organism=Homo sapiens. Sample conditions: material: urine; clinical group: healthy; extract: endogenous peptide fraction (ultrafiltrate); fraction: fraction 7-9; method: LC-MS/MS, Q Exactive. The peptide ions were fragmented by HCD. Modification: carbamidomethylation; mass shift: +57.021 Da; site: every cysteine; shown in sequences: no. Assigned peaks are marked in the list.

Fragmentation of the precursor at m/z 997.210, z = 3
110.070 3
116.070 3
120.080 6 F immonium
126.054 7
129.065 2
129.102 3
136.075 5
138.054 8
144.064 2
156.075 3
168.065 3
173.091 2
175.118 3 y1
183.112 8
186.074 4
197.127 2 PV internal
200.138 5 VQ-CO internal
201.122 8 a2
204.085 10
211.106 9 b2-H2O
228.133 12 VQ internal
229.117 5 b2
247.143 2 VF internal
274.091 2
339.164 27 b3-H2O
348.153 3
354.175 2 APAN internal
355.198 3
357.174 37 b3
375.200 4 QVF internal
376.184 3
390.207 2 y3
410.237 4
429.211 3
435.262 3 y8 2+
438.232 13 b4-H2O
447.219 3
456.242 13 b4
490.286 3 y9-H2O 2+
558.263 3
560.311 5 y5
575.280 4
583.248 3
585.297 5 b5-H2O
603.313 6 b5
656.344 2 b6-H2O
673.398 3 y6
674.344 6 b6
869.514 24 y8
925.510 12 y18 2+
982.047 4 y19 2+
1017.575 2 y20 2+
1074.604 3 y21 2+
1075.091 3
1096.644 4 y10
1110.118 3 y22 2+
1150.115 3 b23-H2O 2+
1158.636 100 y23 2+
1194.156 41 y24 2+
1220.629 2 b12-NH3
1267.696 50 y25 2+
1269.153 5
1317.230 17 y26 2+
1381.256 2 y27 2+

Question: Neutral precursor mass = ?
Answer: Neutral mass = 3 × (m/z − 1.00728) = 2988.608 Da.

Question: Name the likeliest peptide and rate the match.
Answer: EVQVFAPANALPARSEAAAVQPVIGISQR
Conf.: 0.99
Not ruled out: nothing close

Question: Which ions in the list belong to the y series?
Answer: y1, y3, y5, y6, y8, y10, y18, y19, y20, y21, y22, y23, y24, y25, y26 and y27.

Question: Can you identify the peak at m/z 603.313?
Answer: The peak at m/z 603.313 is assigned to b5, which represents the first 5 residues (EVQVF), charge 1+.

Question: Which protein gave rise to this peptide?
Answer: Phosphoinositide-3-kinase-interacting protein 1 (PIK3IP1, Q96FE7), residues 127 to 155.